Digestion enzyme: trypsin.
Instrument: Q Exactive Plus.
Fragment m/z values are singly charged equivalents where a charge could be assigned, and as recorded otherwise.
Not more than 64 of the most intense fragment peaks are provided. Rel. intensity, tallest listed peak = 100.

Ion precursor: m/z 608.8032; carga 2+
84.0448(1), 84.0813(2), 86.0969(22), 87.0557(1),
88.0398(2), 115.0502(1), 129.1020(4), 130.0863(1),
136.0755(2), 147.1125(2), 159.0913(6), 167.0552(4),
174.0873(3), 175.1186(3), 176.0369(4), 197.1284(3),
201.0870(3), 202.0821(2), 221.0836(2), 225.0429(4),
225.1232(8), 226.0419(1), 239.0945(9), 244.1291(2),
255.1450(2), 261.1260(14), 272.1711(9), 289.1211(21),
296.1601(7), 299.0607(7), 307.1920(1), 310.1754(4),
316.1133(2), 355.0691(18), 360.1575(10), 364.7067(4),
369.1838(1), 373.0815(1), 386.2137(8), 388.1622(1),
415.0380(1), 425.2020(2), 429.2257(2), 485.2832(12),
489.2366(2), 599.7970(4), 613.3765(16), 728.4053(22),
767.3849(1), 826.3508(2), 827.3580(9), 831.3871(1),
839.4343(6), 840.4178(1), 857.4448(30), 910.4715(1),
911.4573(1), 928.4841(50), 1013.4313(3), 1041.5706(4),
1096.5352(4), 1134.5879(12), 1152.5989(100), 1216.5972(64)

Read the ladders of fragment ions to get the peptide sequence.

Precursor m/z 608.8032, charge 2+, neutral mass 1215.592 Da.

y series read C-terminus first; origin at water plus a proton (19.018):
y1 175.1186: +156.1008 = R
y2 272.1711: +97.0525 = P
y3 386.2137: +114.0426 = N
y4 485.2832: +99.0695 = V
y5 613.3765: +128.0933 = K
y6 728.4053: +115.0288 = D
y7 857.4448: +129.0395 = E
y8 928.4841: +71.0393 = A
y9 1041.5706: +113.0865 = L/I
Final y -> MH+: 175.03 = M(+15.99) with the terminal +27.99

The b series is read from the N-terminus and starts from a proton (1.007):
b1 176.0369: +175.0296 = M(+15.99) with the terminal +27.99
b2 289.1211: +113.0842 = L/I
b3 360.1575: +71.0364 = A
b(n) 831.3871: +471.2296 = an unassigned stretch
Difference between MH+ less water and the last b ion: 367.20 = an unassigned stretch

Assigned peptide [+27.9949]-M[+15.9949]IAEDKVNPR, theoretical mass 1215.592 Da. The masses do not tell L from I, so that choice is not read from the ladders.

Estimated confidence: 0.90
Peak identities: 84.0448: immonium E-H2O, 84.0813: immonium K-NH3, 86.0969: immonium L/I, 87.0557: immonium N, 88.0398: immonium D, 175.1186: y1, 176.0369: b1, 201.0870: internal AE, 225.1232: b2-CH4SO, 244.1291: internal DK, 255.1450: y2-NH3, 261.1260: a2, 272.1711: y2, 289.1211: b2, 296.1601: b3-CH4SO, 307.1920: y5^2, 316.1133: internal AED, 360.1575: b3, 364.7067: y6^2, 369.1838: y3-NH3, 386.2137: y3, 425.2020: b4-CH4SO, 429.2257: y7^2, 485.2832: y4, 599.7970: parent-H2O^2, 613.3765: y5, 728.4053: y6, 831.3871: b7, 839.4343: y7-H2O, 840.4178: y7-NH3, 857.4448: y7, 910.4715: y8-H2O, 911.4573: y8-NH3, 928.4841: y8, 1041.5706: y9, 1216.5972: parent